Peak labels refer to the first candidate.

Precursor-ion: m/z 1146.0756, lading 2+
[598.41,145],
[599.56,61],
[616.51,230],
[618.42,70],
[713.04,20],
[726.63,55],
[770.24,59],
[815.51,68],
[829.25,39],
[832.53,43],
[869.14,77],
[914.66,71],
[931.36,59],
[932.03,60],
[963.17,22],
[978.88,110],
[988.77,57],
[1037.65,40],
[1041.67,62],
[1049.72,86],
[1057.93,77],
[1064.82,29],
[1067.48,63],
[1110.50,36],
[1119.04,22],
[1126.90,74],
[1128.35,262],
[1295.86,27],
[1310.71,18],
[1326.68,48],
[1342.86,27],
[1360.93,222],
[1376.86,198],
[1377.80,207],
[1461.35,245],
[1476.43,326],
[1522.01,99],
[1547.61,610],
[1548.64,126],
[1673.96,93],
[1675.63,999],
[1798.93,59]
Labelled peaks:
616.51 → y5
815.51 → y7 +AQ
914.66 → y8 +V
1360.93 → y12
1673.96 → y15 +VDV
618.42 → b5
832.53 → b7 +VD
1377.80 → b12
1547.61 → b14 +VA
1675.63 → b15 +Q
598.41 → y5-H2O
726.63 → y6-H2O
1342.86 → y12-H2O
599.56 → y5-H2O iso1
1548.64 → b14 iso1
Putative IDs:
* (ac)-M(ox)LIAMVDVIFADVAQPDQTR, 25%
* (ac)-MLIAM(ox)VDVIFADVAQPDQTR, 15%
Observed mass: 2290.137 Da

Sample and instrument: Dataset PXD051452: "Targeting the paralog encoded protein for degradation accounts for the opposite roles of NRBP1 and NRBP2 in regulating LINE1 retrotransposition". Taxon: Homo sapiens. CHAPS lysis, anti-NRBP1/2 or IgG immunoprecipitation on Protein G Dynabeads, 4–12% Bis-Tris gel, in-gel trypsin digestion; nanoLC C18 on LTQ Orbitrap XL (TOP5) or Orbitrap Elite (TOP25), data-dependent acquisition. Recorded for this sample: strain: MCF-7; material: cells; extract: immunoprecipitate, in-gel trypsin digest. The proteins had been digested by trypsin. Fragment tolerance: 0.5 m/z.